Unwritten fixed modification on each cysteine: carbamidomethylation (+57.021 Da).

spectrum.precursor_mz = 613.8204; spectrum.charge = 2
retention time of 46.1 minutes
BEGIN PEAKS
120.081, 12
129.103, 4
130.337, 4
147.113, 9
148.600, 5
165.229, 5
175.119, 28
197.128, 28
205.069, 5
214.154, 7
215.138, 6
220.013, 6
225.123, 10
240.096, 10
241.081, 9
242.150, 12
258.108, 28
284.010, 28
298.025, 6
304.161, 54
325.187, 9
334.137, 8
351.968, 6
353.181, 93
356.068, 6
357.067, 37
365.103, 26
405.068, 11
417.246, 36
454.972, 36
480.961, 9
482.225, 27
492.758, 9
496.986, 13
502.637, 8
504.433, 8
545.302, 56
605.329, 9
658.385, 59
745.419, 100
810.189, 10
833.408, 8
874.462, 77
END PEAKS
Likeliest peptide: (pyro)-QLQESLQIER (prob. 99%)
Modifications: cyclisation to pyroglutamate on the N-terminus | Explained intensity: 69% | Protein match: Centromere-associated protein E (CENPE, Q02224) | Measured neutral mass: 1225.626 Da
Explained peaks: y1 = 175.12, a2 = 197.13, internal-LQ-CO = 214.15, b2 = 225.12, internal-QE-H2O = 240.10, internal-LQ = 242.15, internal-QE = 258.11, y2 = 304.16, a3 = 325.19, b3 = 353.18, y3 = 417.25, b4 = 482.23, y8-H2O^2+ = 492.76, y4 = 545.30, y5 = 658.39, y6 = 745.42, y7 = 874.46

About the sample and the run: Material from Homo sapiens was analysed. The protease here was trypsin. Fragmentation | HCD.